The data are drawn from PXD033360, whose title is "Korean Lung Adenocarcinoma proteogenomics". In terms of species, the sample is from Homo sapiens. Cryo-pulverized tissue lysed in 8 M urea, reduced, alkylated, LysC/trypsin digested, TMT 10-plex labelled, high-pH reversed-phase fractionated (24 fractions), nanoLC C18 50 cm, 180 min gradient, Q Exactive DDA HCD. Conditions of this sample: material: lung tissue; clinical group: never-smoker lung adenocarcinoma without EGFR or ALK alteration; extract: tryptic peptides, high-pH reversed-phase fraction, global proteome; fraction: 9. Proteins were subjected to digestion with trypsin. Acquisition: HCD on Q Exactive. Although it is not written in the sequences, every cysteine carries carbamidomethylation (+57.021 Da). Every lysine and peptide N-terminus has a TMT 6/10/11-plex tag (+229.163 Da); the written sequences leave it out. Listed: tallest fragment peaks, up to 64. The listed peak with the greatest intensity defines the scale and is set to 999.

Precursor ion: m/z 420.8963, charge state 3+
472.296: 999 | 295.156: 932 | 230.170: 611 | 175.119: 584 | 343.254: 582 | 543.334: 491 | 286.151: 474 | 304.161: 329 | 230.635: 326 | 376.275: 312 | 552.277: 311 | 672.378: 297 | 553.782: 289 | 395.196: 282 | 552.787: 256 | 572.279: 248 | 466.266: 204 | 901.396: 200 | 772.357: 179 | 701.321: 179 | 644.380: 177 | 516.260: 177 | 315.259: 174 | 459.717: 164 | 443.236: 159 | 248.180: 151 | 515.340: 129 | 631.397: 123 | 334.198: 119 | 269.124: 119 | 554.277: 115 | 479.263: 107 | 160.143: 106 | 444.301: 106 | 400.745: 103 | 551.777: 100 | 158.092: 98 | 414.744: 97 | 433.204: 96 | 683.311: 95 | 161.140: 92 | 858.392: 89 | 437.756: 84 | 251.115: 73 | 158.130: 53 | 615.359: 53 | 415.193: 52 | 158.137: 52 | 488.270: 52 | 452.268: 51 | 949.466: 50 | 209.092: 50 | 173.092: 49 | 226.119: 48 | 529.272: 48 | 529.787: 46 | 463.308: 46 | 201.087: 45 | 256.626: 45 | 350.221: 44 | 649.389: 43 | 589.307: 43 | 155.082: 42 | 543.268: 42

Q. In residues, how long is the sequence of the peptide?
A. A total of 8 residues.

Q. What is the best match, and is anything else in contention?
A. LEAEERER
Estimated probability: 99%
Close rivals: nothing close

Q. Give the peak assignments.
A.
mz,ion
158.092,y1-17
173.092,int. EA-28
175.119,y1
201.087,int. EA
230.170,tag ion
230.635,y3^2
286.151,y2-18
295.156,y4^2
304.161,y2
315.259,a1
343.254,b1
395.196,y6^2
415.193,int. EER
443.236,y3-17
444.301,a2
459.717,y7^2
472.296,b2
479.263,b6^2
515.340,a3
543.334,b3
572.279,y4-17
589.307,y4
644.380,a4
672.378,b4
701.321,y5-17
772.357,y6-17
901.396,y7-17

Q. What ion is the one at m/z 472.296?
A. That peak, m/z 472.296, is b2: the first 2 residues (LE), charge 1+.

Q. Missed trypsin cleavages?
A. 1, located after R6.

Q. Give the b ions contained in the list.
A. b1, b2, b3, b4 and b6.

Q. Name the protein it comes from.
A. Caldesmon (CALD1, Q05682), residues 272 to 279.